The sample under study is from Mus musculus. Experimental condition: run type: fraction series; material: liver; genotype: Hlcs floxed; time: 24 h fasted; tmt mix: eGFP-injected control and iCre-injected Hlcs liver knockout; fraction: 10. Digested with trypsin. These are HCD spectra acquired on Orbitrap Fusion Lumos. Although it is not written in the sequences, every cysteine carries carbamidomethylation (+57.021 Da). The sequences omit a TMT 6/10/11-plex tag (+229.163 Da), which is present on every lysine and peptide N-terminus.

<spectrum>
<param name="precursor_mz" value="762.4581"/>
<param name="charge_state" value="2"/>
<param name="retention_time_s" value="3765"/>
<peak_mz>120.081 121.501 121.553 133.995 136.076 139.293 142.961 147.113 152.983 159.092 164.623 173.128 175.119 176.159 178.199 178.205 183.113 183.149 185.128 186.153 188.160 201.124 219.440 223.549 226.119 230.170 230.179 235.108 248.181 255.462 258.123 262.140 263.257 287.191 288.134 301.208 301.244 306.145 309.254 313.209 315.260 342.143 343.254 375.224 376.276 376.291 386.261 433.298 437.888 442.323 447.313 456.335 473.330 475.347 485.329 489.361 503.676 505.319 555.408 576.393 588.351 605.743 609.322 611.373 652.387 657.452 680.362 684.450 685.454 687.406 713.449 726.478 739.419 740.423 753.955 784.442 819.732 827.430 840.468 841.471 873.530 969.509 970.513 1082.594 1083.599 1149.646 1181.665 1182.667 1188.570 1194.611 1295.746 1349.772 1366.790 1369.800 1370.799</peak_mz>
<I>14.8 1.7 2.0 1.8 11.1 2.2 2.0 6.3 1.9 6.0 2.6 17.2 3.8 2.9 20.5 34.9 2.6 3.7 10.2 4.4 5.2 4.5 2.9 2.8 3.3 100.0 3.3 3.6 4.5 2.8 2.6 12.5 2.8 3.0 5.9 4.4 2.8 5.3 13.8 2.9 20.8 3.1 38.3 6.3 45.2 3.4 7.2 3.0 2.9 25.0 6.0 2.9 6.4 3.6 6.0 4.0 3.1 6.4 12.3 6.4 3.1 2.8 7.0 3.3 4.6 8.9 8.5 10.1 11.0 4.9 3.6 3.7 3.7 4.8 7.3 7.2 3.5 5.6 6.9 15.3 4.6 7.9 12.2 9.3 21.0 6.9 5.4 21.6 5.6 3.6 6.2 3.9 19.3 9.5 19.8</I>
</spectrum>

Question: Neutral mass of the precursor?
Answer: 1522.902 Da, calculated as (m/z − 1.00728) × 2.

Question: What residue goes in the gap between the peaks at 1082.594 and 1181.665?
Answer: Spacing 99.071 -> valine (V), residue mass 99.068.

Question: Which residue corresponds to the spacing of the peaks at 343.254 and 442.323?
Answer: The match is valine (V): gap 99.069, residue mass 99.068.

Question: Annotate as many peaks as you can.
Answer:
ion	m/z
cleaved tag	230.170
y1	376.276
b1	343.254
b2	442.323
a1	315.260
imm(F)	120.081
b3	555.408
b4	684.450
y7	1082.594
y6	969.509
y5	840.468
y2	505.319
y8	1181.665
y3	652.387
y4	739.419

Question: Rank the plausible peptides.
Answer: IVLETSFEK (99%)

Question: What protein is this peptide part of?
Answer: Sulfotransferase 1C2 (Sult1c2, Q9D939), residues 224 to 232.